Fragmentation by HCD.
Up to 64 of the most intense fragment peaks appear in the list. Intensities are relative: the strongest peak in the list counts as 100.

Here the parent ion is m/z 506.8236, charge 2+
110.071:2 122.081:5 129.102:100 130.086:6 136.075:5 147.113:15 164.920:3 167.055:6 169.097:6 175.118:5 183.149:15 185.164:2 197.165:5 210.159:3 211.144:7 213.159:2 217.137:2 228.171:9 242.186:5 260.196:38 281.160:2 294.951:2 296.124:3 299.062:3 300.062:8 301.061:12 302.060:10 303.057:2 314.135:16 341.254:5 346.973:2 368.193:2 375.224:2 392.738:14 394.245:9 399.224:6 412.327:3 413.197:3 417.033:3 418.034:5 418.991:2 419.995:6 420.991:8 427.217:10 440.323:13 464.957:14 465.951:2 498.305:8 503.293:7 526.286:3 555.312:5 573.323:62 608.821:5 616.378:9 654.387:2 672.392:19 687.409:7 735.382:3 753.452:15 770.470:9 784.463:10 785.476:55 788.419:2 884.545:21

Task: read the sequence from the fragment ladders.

For the precursor at m/z 506.8236 in charge state 2+, the neutral mass is 1011.633 Da.

y-ion series, C-terminus onward, starting at 19.018 (water plus a proton):
y1 147.113: +128.095 = K
y2 260.196: +113.083 = L/I
y3 375.224: +115.028 = D
y5 573.323: +198.099 = a mass that would fit P + T
y6 672.392: +99.069 = V
y7 785.476: +113.084 = L/I
y8 884.545: +99.069 = V
What is left from the last y ion to MH+: 128.09 = K

b series | from N-terminus | start H+ (1.007):
b2 228.171: +227.164 = a mass that would fit K + V
b3 341.254: +113.083 = L/I
b4 440.323: +99.069 = V
b? 753.452: +313.129 = an unresolved gap
Spacing between the final b ion and MH+ minus water: 241.18 = a mass that would fit K + L/I

Partial sequence: KVLV[198.099]DLK. Leu and Ile weigh the same, so both are written L.

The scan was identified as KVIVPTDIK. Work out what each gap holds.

- PT: calculated 198.100, observed 198.099
Peptide mass: 1011.633 Da (calculated).

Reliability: high, 99%
Fragment assignments: 129.102 y1-H2O; 130.086 y1-NH3; 147.113 y1; 185.164 internal VI-CO; 210.159 b2-H2O; 211.144 b2-NH3; 213.159 internal VI; 228.171 b2; 242.186 y2-H2O; 260.196 y2; 296.124 internal PTD-H2O; 314.135 internal PTD; 341.254 b3; 375.224 y3; 412.327 a4; 427.217 internal PTDI; 440.323 b4; 555.312 y5-H2O; 573.323 y5; 654.387 y6-H2O; 672.392 y6; 753.452 b7; 785.476 y7; 884.545 y8